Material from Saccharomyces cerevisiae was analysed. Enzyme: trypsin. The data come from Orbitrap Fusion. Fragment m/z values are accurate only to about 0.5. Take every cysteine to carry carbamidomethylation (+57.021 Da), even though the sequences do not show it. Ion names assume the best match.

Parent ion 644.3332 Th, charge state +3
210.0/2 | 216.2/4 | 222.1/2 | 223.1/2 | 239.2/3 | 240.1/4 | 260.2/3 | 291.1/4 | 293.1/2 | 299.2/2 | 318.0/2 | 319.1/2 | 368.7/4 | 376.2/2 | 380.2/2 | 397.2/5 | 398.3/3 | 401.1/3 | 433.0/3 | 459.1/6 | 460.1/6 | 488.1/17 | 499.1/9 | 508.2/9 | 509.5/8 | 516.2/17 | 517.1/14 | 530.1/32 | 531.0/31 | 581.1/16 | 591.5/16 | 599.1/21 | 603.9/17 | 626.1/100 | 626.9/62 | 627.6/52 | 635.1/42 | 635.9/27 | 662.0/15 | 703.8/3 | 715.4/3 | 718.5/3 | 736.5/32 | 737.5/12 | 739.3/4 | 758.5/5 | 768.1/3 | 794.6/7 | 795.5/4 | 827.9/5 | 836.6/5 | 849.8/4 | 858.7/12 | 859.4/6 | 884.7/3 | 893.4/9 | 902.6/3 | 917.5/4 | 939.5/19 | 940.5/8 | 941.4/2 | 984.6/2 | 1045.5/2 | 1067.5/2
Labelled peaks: none
Match: unassigned
Measured neutral mass: 1929.978 Da